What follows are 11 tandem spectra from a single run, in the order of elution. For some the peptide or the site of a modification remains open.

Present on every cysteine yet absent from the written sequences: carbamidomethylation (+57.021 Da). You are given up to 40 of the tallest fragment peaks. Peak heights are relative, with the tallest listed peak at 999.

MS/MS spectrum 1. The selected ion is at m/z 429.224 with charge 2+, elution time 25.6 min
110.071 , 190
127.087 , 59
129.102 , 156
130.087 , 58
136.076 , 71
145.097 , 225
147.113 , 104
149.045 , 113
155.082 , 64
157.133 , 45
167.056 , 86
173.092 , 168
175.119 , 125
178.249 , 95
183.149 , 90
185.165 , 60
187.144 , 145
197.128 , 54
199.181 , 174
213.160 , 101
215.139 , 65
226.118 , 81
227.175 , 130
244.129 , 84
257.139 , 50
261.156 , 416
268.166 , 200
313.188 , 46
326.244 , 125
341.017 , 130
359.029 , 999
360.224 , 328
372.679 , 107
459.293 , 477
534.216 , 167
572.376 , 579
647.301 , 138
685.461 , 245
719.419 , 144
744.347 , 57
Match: LPLN[Deamidated]EDR, likely
Fragment assignments:
- 175.119: y1+
- 183.149: a2+
- 372.679: y6++
- 534.216: y4+
- 647.301: y5+
- 744.347: y6+

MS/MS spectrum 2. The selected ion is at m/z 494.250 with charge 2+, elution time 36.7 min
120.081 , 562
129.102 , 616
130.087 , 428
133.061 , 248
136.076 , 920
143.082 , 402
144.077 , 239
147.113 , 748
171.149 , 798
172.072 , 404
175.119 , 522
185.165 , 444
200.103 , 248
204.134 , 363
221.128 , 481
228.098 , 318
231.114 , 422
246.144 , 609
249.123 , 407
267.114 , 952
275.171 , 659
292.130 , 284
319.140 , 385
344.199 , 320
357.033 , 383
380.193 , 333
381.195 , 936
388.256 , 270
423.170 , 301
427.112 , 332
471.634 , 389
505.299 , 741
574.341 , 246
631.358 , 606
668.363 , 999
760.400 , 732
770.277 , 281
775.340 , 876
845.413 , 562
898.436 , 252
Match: NGFYGTSIK at M+1, probable
Elemental formula: C45H67N11O14; Matched intensity: 30%
Fragment assignments:
- 120.081: imm(F)
- 129.102: y1-H2O+
- 130.087: y1-NH3+
- 136.076: imm(Y)
- 144.077: a2+
- 147.113: y1+
- 172.072: b2+
- 319.140: b3+
- 505.299: y5+
- 668.363: y6+

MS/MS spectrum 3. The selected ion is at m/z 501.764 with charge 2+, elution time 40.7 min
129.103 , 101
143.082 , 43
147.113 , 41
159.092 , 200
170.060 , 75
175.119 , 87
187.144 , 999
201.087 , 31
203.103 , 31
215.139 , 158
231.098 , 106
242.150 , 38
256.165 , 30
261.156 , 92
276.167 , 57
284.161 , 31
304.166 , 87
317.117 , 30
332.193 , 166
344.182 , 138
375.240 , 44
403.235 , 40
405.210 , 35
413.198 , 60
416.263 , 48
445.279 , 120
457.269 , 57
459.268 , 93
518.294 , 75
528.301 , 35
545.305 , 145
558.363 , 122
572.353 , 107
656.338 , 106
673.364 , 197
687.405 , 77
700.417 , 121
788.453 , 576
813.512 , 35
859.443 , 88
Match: AAWQELQR at M+1, confident
Elemental formula: C44H68N14O13; Matched intensity: 19%
Fragment assignments:
- 143.082: b2+
- 159.092: imm(W)
- 175.119: y1+
- 416.263: y3+
- 545.305: y4+
- 656.338: y5-NH3+
- 673.364: y5+
- 859.443: y6+

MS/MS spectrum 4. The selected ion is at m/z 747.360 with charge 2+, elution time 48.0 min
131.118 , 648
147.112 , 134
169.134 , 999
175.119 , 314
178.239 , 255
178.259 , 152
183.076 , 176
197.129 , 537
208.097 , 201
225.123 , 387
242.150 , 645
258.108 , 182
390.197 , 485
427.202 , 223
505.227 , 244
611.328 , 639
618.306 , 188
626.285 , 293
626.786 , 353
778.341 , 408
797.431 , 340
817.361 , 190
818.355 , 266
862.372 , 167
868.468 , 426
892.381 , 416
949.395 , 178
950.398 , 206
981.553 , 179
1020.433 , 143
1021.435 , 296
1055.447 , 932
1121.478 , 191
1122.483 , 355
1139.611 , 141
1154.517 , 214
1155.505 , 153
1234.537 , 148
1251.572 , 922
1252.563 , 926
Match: LQPVYNCLDAGDK at M+1, confident
Elemental formula: C64H101N17O22S; Matched intensity: 40%
Fragment assignments:
- 147.112: y1+
- 225.123: b2-NH3+
- 242.150: b2+
- 390.197: y4+
- 505.227: y5+
- 618.306: y6+
- 626.285: y11++
- 626.786: y11++ 13C
- 778.341: y7+
- 892.381: y8+
- 1055.447: y9+
- 1154.517: y10+
- 1234.537: y11-NH3+
- 1251.572: y11+

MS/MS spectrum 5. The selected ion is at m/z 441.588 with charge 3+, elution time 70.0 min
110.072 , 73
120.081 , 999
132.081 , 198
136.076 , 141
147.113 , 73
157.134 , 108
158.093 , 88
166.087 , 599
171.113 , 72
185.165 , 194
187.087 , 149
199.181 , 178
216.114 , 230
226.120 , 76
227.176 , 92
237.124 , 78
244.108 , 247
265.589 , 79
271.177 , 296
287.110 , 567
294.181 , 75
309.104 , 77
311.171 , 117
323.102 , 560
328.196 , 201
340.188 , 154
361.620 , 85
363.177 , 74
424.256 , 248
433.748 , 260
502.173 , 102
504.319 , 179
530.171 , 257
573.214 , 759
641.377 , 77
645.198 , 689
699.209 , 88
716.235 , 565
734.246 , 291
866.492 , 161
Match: GWLVPQHPLFK at M+1, probable
Elemental formula: C66H96N16O13; Matched intensity: 26%
Fragment assignments:
- 110.072: imm(H)
- 120.081: imm(F)
- 147.113: y1+
- 216.114: a2+
- 244.108: b2+
- 294.181: y2+
- 363.177: PQH internal
- 433.748: y7++
- 504.319: y4+
- 641.377: y5+
- 866.492: y7+

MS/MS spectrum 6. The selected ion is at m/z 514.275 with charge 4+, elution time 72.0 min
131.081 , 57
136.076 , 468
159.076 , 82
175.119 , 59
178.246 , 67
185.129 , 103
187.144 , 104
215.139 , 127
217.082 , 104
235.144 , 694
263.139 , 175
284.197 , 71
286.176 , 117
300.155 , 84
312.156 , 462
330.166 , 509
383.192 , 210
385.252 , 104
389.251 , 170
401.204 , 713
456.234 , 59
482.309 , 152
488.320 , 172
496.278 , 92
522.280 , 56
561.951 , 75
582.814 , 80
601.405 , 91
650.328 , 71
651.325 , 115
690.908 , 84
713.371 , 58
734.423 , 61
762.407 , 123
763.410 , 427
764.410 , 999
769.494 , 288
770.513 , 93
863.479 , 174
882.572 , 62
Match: TGVLWEGHFVLTSGLHSGR at M+1, unlikely
Fragment assignments:
- 131.081: a2+
- 159.076: b2+
- 175.119: y1+
- 456.234: y4+
- 713.371: y7+

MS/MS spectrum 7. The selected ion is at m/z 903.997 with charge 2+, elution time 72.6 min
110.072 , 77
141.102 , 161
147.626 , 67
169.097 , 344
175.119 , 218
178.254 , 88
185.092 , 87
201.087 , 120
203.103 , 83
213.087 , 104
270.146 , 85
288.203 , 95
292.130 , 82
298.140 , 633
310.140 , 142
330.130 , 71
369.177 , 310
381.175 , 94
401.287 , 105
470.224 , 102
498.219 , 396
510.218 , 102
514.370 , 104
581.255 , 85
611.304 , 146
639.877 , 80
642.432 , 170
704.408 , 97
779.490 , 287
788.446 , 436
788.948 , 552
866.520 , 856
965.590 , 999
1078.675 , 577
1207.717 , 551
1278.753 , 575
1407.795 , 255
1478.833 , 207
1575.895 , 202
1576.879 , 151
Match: ETPAEAEIVSHQLLLR at M+1, confident
Elemental formula: C79H132N22O26; Matched intensity: 94%
Fragment assignments:
- 110.072: imm(H)
- 141.102: PA-CO internal
- 169.097: PA internal
- 175.119: y1+
- 201.087: AE internal
- 203.103: a2+
- 213.087: b2-H2O+
- 270.146: TPA internal
- 288.203: y2+
- 298.140: PAE internal
- 310.140: b3-H2O+
- 330.130: EAE internal
- 369.177: PAEA internal
- 381.175: b4-H2O+
- 401.287: y3+
- 498.219: PAEAE internal
- 510.218: b5-H2O+
- 514.370: y4+
- 581.255: b6-H2O+
- 611.304: PAEAEI internal
- 639.877: y11++
- 642.432: y5+
- 704.408: y12++
- 779.490: y6+
- 788.446: y14++
- 788.948: y14++ 13C
- 866.520: y7+
- 965.590: y8+
- 1078.675: y9+
- 1207.717: y10+
- 1278.753: y11+
- 1407.795: y12+
- 1478.833: y13+
- 1575.895: y14+

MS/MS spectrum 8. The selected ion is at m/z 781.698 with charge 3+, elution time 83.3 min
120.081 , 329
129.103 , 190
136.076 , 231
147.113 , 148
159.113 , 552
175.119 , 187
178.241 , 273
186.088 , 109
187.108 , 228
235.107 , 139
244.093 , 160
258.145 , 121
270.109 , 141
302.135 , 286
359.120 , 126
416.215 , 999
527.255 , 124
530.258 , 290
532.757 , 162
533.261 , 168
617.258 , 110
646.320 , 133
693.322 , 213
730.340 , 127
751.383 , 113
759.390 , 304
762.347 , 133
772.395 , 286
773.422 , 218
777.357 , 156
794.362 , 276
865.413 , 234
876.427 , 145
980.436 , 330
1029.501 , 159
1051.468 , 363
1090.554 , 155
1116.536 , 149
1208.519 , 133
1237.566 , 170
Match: SVDFEGIGSNVSVADATYNPGDK at M+1, probable
Elemental formula: C100H152N26O39; Matched intensity: 60%
Fragment assignments:
- 120.081: imm(F)
- 129.103: y1-H2O+
- 136.076: imm(Y)
- 147.113: y1+
- 159.113: a2+
- 187.108: b2+
- 258.145: IGS internal
- 270.109: PGD internal
- 302.135: b3+
- 416.215: y4+
- 530.258: y5+
- 617.258: b6-H2O+
- 693.322: y6+
- 730.340: b7-H2O+
- 794.362: y7+
- 865.413: y8+
- 980.436: y9+
- 1051.468: y10+
- 1237.566: y12+

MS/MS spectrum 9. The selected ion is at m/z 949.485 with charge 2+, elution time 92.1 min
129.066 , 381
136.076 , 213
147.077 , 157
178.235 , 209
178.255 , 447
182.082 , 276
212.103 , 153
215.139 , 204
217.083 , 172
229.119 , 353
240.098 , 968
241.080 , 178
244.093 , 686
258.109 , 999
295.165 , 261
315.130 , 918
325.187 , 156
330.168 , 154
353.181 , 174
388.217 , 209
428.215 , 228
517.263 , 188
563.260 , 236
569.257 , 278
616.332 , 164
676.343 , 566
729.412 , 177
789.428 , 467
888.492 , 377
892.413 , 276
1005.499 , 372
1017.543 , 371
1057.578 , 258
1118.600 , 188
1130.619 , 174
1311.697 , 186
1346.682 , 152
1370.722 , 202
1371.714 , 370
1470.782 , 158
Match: EQIDTPAQEHLIVELY, probable
Elemental formula: C85H132N20O29; Matched intensity: 35%
Fragment assignments:
- 136.076: imm(Y)
- 182.082: y1+
- 240.098: b2-H2O+
- 241.080: b2-NH3+
- 258.109: b2+
- 295.165: y2+
- 330.168: IDT internal
- 353.181: b3-H2O+
- 563.260: PAQEH internal
- 569.257: b5-H2O+
- 676.343: PAQEHL internal
- 1311.697: y11+

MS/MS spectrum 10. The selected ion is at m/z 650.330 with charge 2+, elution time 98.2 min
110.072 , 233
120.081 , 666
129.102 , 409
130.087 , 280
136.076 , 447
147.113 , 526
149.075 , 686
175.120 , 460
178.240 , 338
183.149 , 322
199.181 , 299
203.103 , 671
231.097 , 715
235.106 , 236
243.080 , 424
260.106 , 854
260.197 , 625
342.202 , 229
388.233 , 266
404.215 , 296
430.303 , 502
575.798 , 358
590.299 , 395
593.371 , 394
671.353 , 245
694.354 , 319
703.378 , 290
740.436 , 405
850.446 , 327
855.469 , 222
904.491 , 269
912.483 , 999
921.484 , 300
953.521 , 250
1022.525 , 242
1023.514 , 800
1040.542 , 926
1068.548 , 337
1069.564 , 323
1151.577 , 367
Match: TEFAFLWGAEK at M+1, confident
Elemental formula: C63H87N13O17; Matched intensity: 30%
Fragment assignments:
- 120.081: imm(F)
- 129.102: y1-H2O+
- 130.087: y1-NH3+
- 147.113: y1+
- 203.103: a2+
- 231.097: b2+
- 404.215: y4+
- 590.299: y5+
- 703.378: y6+
- 850.446: y7+
- 921.484: y8+
- 1068.548: y9+

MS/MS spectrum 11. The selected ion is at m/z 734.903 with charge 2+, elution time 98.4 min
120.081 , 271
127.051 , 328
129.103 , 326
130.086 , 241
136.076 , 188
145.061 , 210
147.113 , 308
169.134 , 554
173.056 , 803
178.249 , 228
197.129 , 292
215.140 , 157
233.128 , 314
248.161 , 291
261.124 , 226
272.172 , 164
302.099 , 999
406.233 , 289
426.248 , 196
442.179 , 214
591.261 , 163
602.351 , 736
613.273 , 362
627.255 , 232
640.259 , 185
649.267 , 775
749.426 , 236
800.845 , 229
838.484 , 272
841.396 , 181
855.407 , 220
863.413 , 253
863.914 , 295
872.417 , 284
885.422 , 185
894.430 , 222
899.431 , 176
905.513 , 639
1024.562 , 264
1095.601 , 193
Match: PYLAWGLELPPGR, likely
Fragment assignments:
- 136.076: imm(Y)
- 233.128: a2+
- 261.124: b2+
- 426.248: y4+
- 838.484: y8+
- 1024.562: y9+
- 1095.601: y10+

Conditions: Organism(s): Moorella thermoacetica ATCC 39073. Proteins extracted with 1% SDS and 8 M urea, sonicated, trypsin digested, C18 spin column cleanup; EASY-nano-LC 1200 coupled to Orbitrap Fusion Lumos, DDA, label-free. The sample: strain: ATCC 39073. Digestion: trypsin. Instrument used: Orbitrap Fusion Lumos. Fragmentation used: HCD.